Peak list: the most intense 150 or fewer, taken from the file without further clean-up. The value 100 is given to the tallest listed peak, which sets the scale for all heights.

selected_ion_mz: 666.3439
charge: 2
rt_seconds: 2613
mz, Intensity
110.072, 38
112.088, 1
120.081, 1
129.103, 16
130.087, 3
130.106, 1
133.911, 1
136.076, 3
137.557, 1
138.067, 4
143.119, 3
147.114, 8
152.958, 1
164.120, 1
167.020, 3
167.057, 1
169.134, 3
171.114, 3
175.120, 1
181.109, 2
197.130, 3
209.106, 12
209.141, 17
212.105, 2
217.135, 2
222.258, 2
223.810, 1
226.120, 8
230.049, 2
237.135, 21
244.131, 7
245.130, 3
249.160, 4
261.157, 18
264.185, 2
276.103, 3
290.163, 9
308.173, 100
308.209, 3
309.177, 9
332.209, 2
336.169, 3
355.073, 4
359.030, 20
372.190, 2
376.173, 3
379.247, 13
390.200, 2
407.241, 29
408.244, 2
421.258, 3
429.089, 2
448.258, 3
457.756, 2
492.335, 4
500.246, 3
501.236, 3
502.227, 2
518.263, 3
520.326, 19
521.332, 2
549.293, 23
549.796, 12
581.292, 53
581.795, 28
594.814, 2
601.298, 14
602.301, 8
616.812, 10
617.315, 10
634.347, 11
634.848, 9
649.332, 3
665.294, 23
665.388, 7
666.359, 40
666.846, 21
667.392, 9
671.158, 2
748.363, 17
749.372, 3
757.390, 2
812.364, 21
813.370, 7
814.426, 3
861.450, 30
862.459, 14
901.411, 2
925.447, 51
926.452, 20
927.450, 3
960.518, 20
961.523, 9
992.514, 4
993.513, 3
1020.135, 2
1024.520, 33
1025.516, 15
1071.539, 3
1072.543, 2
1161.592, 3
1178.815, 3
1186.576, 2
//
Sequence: VAHVLFM[Oxidation]QENK [firm]
Elemental formula: C59H94N16O17S; Calculated mass: 1330.6704 Da; Matched intensity: 78%; Precursor neutral mass: 1330.673 Da; Order not fixed by the main ion series: F6-M7
Fragment matches:
y1: 147.114
y2: 261.157
y3: 390.200
y4: 518.263
y6: 812.364
y7: 925.447
y8: 1024.520
y9++: 581.292
y10++: 616.812
b2: 171.114
b3: 308.173
b4: 407.241
b5: 520.326
b7: 814.426
b9: 1071.539
y1-H2O: 129.103
y1-NH3: 130.087
y2-NH3: 244.131
y3-H2O: 372.190
y4-H2O: 500.246
y4-NH3: 501.236
y5-CH4SO: 601.298
y6-CH4SO: 748.363
y7-CH4SO: 861.450
y8-CH4SO: 960.518
y9-CH4SO++: 549.293
b3-H2O: 290.163
a2: 143.119
a4: 379.247
a5: 492.335
precursor-CH4SO++: 634.347
AH-CO internal: 181.109
AH internal: 209.106
HV-CO internal: 209.141
HV internal: 237.135
M[Oxidation]Q internal: 276.103
AHVL internal: 421.258
imm H: 110.072
imm F: 120.081
y1-H2O isotope: 130.106
b3 isotope: 309.177
b4 isotope: 408.244
b5 isotope: 521.332
y9-CH4SO++ isotope: 549.796
y9++ isotope: 581.795
y5-CH4SO isotope: 602.301
y10++ isotope: 617.315
precursor-CH4SO++ isotope: 634.848
y6-CH4SO isotope: 749.372
y6 isotope: 813.370
y7-CH4SO isotope: 862.459
y7 isotope: 926.452
y7 2nd isotope: 927.450
y8-CH4SO isotope: 961.523
y8 isotope: 1025.516
b9 isotope: 1072.543

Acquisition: Sample species: Homo sapiens. Frag. method: HCD.